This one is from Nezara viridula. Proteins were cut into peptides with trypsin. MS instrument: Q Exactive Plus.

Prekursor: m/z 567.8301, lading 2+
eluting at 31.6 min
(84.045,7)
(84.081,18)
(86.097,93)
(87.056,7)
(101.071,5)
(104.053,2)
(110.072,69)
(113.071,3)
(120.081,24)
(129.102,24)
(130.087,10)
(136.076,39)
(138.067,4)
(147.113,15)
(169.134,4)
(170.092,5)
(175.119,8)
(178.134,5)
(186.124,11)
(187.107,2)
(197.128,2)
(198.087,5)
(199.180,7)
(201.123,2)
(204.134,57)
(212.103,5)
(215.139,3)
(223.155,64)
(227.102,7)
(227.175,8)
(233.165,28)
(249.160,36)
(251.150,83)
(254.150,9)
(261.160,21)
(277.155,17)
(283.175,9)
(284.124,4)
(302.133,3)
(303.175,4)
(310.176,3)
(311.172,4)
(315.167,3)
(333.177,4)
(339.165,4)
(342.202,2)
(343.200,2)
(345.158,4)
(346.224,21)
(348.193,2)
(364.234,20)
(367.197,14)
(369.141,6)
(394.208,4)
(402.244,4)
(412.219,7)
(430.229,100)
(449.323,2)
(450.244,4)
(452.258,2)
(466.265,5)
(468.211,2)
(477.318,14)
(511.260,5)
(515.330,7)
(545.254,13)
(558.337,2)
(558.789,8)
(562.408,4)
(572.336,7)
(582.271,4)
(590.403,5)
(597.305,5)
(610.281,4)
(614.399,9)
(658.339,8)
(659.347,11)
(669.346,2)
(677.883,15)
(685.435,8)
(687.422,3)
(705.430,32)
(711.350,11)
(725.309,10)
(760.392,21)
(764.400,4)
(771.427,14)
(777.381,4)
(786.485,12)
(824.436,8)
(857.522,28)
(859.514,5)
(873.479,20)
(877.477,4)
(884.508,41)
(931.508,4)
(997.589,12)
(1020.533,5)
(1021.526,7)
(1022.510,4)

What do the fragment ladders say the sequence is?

The precursor at m/z 567.8301, charge 2+, has a neutral mass of 1133.646 Da.

From a start of water plus a proton (19.018), the y ions read from the C-terminal end:
y1 147.113: +128.095 = K
y2 204.134: +57.021 = G
y3 333.177: +129.043 = E
y4 430.229: +97.052 = P
y5 545.254: +115.025 = D
y6 658.339: +113.085 = L/I
y7 771.427: +113.088 = L/I
y8 884.508: +113.081 = L/I
y9 997.589: +113.081 = L/I
Going from the last y ion to the whole peptide (MH+): 137.06 = H

Beginning at a proton (1.007), read the b ions from the N-terminus:
b2 251.150: +250.143 = a gap that fits H + L/I (order open)
b3 364.234: +113.084 = L/I
b4 477.318: +113.084 = L/I
b5 590.403: +113.085 = L/I
b6 705.430: +115.027 = D

The peptide matched here is HLLLIDPEGK; its mass is calculated as 1133.644 Da. The masses do not tell L from I, so that choice is not read from the ladders.

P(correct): 99%
What each peak is:
84.045	imm E-H2O
84.081	imm K-NH3
86.097	imm L/I
110.072	imm H
129.102	y(1)-H2O
130.087	y(1)-NH3
147.113	y(1)
186.124	y(2)-H2O
187.107	y(2)-NH3
199.180	int. LL-CO
204.134	y(2)
223.155	a(2)
227.102	int. PE
227.175	int. LL
251.150	b(2)
284.124	int. PEG
315.167	y(3)-H2O
333.177	y(3)
342.202	int. LID
346.224	b(3)-H2O
364.234	b(3)
412.219	y(4)-H2O
430.229	y(4)
449.323	a(4)
466.265	b(8)(2+)
477.318	b(4)
545.254	y(5)
562.408	a(5)
590.403	b(5)
658.339	y(6)
687.422	b(6)-H2O
705.430	b(6)
771.427	y(7)
884.508	y(8)
997.589	y(9)